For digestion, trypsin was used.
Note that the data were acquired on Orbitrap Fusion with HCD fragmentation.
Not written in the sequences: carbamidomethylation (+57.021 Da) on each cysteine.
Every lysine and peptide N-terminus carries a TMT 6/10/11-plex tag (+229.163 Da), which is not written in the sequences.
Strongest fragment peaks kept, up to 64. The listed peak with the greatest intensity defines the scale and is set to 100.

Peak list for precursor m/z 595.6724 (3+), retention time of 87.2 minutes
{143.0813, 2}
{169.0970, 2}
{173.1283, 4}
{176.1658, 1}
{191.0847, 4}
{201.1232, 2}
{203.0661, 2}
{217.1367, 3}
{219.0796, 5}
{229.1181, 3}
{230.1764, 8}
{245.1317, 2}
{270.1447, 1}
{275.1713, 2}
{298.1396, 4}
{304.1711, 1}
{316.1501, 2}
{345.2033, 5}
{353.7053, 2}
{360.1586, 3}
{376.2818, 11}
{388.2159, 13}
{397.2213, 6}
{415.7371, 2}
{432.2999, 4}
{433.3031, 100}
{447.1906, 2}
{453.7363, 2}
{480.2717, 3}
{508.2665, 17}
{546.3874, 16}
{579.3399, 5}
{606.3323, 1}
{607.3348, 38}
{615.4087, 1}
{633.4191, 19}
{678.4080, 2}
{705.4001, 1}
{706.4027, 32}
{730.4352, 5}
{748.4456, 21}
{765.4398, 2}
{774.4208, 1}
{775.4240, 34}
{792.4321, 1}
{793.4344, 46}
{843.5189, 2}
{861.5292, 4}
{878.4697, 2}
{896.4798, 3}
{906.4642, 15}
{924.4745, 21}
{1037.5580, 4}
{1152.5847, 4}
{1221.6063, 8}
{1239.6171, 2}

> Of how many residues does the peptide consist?
The peptide has 12 residues.

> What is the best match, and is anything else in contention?
DYVVSMLDSLGK (99%)

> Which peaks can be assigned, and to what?
173.1283 (internal SL-CO), 191.0847 (internal SM-CO), 201.1232 (internal SL), 203.0661 (internal DS), 217.1367 (internal ML-CO), 219.0796 (internal SM), 229.1181 (internal LD), 245.1317 (internal ML), 298.1396 (internal LDS-H2O), 316.1501 (internal LDS), 345.2033 (b1), 360.1586 (internal MLD), 376.2818 (y1), 433.3031 (y2), 447.1906 (internal SMLD), 480.2717 (a2), 508.2665 (b2), 546.3874 (y3), 579.3399 (a3), 607.3348 (b3), 615.4087 (y4-H2O), 633.4191 (y4), 678.4080 (a4), 706.4027 (b4), 730.4352 (y5-H2O), 748.4456 (y5), 765.4398 (a5), 775.4240 (b5-H2O), 793.4344 (b5), 843.5189 (y6-H2O), 861.5292 (y6), 896.4798 (a6), 906.4642 (b6-H2O), 924.4745 (b6), 1037.5580 (b7), 1152.5847 (b8), 1221.6063 (b9-H2O), 1239.6171 (b9)

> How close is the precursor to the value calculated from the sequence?
The calculated m/z equals 595.6671; accordingly, the error equals +8.8 ppm.

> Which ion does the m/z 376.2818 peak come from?
Peak at m/z 376.2818, assigned y1: the last residue (K), charge 1+.

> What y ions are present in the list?
y1, y2, y3, y4, y5 and y6.